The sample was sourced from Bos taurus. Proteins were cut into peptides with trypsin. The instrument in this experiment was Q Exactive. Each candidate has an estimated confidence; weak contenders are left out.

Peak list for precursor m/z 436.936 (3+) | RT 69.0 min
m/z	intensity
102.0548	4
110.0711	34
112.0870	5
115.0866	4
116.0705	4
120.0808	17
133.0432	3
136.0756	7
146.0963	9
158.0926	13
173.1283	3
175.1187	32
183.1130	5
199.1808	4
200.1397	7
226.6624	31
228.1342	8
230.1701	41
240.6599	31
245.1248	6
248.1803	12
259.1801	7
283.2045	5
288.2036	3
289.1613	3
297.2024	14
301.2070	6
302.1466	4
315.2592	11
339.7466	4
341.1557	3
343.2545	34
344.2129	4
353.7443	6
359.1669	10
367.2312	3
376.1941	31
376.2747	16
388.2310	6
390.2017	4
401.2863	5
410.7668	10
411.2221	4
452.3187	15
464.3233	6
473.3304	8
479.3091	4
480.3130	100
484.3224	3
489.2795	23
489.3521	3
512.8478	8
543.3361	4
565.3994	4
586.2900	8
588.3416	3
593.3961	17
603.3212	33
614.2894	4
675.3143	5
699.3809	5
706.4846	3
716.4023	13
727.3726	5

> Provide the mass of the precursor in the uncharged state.
Neutral mass: 1307.786 Da; formula: (m/z − 1.00728) × 3.

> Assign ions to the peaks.
imm. H (110.0711), imm. R-NH3 (112.0870), y1-NH3 (158.0926), y1 (175.1187), internal LN-CO (200.1397), internal LN (228.1342), tag ion (230.1701), b2++ (240.6599), y2-NH3 (245.1248), b3++ (297.2024), y3-NH3 (302.1466), a1 (315.2592), b1 (343.2545), b4++ (353.7443), y4-NH3 (359.1669), y4 (376.1941), b5++ (410.7668), a2 (452.3187), b2 (480.3130), y5 (489.2795), a3 (565.3994), y6-NH3 (586.2900), b3 (593.3961), y6 (603.3212), y7-NH3 (699.3809), b4 (706.4846), y7 (716.4023)

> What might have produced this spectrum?
(+229.16)-LHLLNLGGSR
Confidence: very strong
Not ruled out: none

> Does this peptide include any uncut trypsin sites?
None were missed.

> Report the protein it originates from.
Coagulation factor V (F5, Q28107), residues 1815 to 1824.